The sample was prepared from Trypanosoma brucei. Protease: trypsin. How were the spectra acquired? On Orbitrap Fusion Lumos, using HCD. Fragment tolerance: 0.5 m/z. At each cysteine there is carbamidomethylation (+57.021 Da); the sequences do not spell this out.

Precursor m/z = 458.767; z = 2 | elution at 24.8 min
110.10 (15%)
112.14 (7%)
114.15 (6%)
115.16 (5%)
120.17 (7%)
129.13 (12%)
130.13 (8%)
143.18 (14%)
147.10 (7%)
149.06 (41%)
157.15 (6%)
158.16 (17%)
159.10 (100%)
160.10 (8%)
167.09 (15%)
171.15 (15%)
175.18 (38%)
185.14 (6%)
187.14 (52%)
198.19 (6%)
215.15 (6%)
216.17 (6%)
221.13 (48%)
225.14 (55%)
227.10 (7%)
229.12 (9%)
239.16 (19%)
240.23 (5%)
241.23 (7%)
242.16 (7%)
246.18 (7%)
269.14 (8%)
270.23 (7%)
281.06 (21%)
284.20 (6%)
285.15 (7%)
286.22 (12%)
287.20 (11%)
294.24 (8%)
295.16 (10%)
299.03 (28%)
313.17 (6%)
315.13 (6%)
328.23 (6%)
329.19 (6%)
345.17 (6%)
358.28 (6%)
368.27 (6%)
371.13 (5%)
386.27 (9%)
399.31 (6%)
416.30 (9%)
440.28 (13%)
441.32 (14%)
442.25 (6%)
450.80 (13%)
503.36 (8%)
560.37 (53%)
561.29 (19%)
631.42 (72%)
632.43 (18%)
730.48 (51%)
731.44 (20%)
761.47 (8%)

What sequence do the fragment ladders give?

Charge 2+ and m/z 458.767 put the neutral mass of the precursor at 915.519 Da.

The y series goes from the C-terminus, and its starting value is water plus a proton (19.018):
y1 175.18: +156.16 = R
y2 246.18: +71.00 = A
y3 345.17: +98.99 = V
y4 416.30: +71.13 = A
y5 503.36: +87.06 = S
y6 560.37: +57.01 = G
y7 631.42: +71.05 = A
y8 730.48: +99.06 = V
Final y -> MH+: 186.05 = a gap that may be W, or A + D, or E + G, or S + V (this step gives no order)

b series from the N-terminal end, starting value H+ (1.007):
b? 187.14: +186.13 = a gap that may be W, or A + D, or E + G, or S + V (this step gives no order)
b? 286.22: +99.08 = V

The steps fix <gap 186.13>VAGSAVAR, where a mass stands for residues that they leave open.

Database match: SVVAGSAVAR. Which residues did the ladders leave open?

SV accounts for the 186.13 gap (calc. 186.100).
Total: 915.514 Da calculated, 915.519 Da from the precursor.

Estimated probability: 0.99
What each peak is: 175.18: y1 +R | 246.18: y2 +A | 345.17: y3 +V | 416.30: y4 +A | 503.36: y5 +S | 560.37: y6 +G | 631.42: y7 +A | 730.48: y8 +V | 187.14: b2 +SV | 286.22: b3 +V | 157.15: y1-H2O | 158.16: y1-NH3 | 229.12: y2-NH3 | 328.23: y3-NH3 | 399.31: y4-NH3 | 159.10: a2 | 386.27: a5 | 561.29: y6 13C | 632.43: y7 13C | 731.44: y8 13C